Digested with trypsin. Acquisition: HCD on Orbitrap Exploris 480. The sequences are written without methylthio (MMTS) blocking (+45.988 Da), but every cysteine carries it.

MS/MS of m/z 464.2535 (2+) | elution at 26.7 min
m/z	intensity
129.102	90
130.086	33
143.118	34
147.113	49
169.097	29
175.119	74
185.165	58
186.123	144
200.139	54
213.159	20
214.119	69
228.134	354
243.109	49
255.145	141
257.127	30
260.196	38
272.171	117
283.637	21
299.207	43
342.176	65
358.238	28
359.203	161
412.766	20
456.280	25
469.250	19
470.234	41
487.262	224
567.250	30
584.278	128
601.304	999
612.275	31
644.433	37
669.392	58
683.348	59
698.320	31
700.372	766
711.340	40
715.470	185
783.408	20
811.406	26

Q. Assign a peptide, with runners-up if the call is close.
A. GGIVNQSPR (99%)

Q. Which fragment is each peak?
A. [(601.304, "y5"), (700.372, "y6"), (228.134, "b3"), (487.262, "y4"), (359.203, "y3"), (186.123, "int. VN-CO"), (255.145, "y2-NH3"), (584.278, "y5-NH3"), (272.171, "y2"), (175.119, "y1"), (214.119, "int. VN"), (342.176, "y3-NH3"), (683.348, "y6-NH3"), (185.165, "int. IV-CO"), (200.139, "a3"), (243.109, "int. NQ"), (470.234, "y4-NH3"), (213.159, "int. IV"), (469.250, "y4-H2O")]

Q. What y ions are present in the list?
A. y1, y2, y3, y4, y5 and y6.